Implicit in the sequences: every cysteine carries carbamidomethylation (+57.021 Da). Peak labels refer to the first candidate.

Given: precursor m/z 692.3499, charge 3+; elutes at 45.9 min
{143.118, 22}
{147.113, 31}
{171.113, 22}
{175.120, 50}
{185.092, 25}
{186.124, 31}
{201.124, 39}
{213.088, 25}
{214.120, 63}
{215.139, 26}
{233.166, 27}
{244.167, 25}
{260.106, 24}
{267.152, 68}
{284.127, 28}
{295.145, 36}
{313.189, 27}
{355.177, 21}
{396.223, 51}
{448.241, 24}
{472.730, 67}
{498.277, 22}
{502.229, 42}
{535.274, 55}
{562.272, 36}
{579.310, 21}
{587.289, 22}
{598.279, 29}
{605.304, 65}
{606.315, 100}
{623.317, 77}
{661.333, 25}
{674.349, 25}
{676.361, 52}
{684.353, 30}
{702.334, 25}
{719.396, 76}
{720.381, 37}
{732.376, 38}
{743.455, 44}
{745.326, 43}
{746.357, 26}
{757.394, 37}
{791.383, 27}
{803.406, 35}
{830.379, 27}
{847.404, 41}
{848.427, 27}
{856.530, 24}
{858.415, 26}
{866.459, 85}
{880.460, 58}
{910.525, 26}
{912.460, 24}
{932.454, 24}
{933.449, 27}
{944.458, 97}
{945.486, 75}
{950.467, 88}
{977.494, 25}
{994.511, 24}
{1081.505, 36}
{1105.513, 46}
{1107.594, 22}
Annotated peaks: y1 at 147.11 | y4 at 448.24 | y5 at 535.27 | y6 at 606.32 | y7 at 719.40 | y8 at 866.46 | y9 at 994.51 | b6 at 623.32 | b7 at 720.38 | b9 at 950.47 | b10 at 1081.51 | y2-NH3 at 201.12 | y6-NH3++ at 295.15 | y9-NH3 at 977.49 | b6-H2O at 605.30 | b8-H2O at 803.41 | b9-H2O at 932.45 | b9-NH3 at 933.45
Leading candidate: N(deam)GLHTVPTEMQFLASTEAK (prob. 0.95)
PTMs: deamidation on N1; Elemental formula: C90H143N23O31S; Calculated mass: 2074.0041 Da; Bond coverage: 10 of 18; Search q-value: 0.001; Organism: Homo sapiens; Order not fixed by the main ion series: N1-V6, T8-E9, T16-A18

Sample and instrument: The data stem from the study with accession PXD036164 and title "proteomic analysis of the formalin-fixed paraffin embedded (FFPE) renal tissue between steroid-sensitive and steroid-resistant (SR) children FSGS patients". The sample was obtained from Homo sapiens. Conditions of this sample: material: kidney biopsy, formalin-fixed paraffin-embedded; clinical group: focal segmental glomerulosclerosis (children). Protease for the digest: trypsin. Instrument: Q Exactive HF; fragmentation: HCD.